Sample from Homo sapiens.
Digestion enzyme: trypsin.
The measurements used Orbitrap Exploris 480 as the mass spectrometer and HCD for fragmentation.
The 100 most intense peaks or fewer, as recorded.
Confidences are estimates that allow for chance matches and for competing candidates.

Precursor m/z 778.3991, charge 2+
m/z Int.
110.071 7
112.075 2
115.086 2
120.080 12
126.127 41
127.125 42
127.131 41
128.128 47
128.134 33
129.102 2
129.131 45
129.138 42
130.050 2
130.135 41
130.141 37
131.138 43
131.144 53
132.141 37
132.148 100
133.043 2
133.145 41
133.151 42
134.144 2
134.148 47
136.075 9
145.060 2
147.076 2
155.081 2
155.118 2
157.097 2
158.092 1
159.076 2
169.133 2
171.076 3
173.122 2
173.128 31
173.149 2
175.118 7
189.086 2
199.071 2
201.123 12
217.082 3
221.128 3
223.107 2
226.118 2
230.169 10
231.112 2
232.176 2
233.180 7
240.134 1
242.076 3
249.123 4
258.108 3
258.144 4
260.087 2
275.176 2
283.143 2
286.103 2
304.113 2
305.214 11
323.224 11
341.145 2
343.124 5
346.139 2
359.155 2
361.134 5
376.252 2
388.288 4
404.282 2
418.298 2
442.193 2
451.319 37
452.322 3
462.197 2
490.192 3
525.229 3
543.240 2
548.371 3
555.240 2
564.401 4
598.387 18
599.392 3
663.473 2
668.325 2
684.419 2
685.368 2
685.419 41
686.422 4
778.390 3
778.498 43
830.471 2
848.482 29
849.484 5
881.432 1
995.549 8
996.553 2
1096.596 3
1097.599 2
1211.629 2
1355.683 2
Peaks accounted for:
451.319: y1
598.387: y2
685.419: y3
848.482: y4
995.549: y5
1096.596: y6
1211.629: y7
1355.683: y9
201.123: b2
258.144: b3
830.471: y4-18
240.134: b3-18
442.193: b5-18
543.240: b6-18
173.128: a2
129.102: int VG-28
145.060: int GS
157.097: int VG
189.086: int DT-28
199.071: int DT-18
217.082: int DT
221.128: int TF-28
231.112: int TF-18
242.076: int GSD-18
249.123: int TF
260.087: int GSD
286.103: int SDT-18
304.113: int SDT
359.155: int VGSD
361.134: int GSDT
120.080: imm(F)
136.075: imm(Y)
305.214: intact tag
126.127: reporter ion
127.125: reporter ion
127.131: reporter ion
128.128: reporter ion
128.134: reporter ion
129.131: reporter ion
129.138: reporter ion
130.135: reporter ion
130.141: reporter ion
131.138: reporter ion
131.144: reporter ion
132.141: reporter ion
132.148: reporter ion
133.145: reporter ion
133.151: reporter ion
134.144: reporter ion
134.148: reporter ion
452.322: y1 iso1
599.392: y2 iso1
686.422: y3 iso1
849.484: y4 iso1
996.553: y5 iso1
1097.599: y6 iso1
Candidate peptides:
  TVGSDTFYSFK(tmtpro): 0.99
Modified residues: a TMTpro tag on K11 | Error: -3.5 ppm | Bond coverage: 9 of 10 | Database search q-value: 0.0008 | Source protein: Kininogen-1 (KNG1, P01042) | Protein positions: 65-75 | Organism: Homo sapiens | Observed mass: 1554.784 Da